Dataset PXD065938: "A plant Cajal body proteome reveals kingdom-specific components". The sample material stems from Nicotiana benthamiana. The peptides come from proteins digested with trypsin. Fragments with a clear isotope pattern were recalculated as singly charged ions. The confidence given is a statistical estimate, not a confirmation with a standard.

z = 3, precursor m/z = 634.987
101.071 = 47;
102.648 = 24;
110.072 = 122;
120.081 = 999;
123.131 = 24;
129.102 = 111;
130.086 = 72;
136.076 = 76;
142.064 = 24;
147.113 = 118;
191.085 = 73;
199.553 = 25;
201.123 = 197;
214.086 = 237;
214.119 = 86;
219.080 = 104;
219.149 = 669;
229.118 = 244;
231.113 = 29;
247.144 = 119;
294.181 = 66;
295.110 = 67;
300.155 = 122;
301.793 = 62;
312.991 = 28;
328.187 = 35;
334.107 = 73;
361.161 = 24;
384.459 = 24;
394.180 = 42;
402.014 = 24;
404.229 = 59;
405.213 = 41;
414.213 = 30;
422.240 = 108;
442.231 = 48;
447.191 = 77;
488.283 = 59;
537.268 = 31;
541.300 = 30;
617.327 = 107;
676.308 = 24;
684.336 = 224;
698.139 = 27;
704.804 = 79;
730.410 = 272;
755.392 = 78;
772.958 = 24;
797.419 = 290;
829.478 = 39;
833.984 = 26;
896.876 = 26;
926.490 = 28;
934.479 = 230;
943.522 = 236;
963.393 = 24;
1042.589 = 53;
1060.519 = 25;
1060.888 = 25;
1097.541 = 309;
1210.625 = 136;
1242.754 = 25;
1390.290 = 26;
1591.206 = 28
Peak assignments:
* 120.081 = imm F
* 219.149 = a2
* 1097.541 = y8
* 797.419 = y6
* 229.118 = int DI
* 934.479 = y7
* 684.336 = y5
* 201.123 = int DI-CO
* 1210.625 = y9
* 300.155 = int ADI
* 110.072 = imm H
* 247.144 = b2
* 147.113 = y1
* 129.102 = y1-H2O
* 422.240 = y3
* 219.080 = int M[Oxidation]A
* 755.392 = y12^2
* 447.191 = int M[Oxidation]ADI
* 136.076 = imm Y
* 191.085 = int M[Oxidation]A-CO
* 334.107 = int M[Oxidation]AD
* 130.086 = y1-NH3
* 295.110 = int FM[Oxidation]
* 294.181 = y2
* 404.229 = y3-H2O
* 101.071 = imm Q
* 394.180 = b3
* 405.213 = y3-NH3
* 537.268 = y4
* 414.213 = int IYH
Best candidate: VFM[Oxidation]ADIIYHLFDQFK (0.99)
Theoretical neutral mass: 1901.9386 Da
Matched intensity: 72%
Bonds covered: 11 of 14
Order not fixed by the main ion series: V1-F2, A4-I6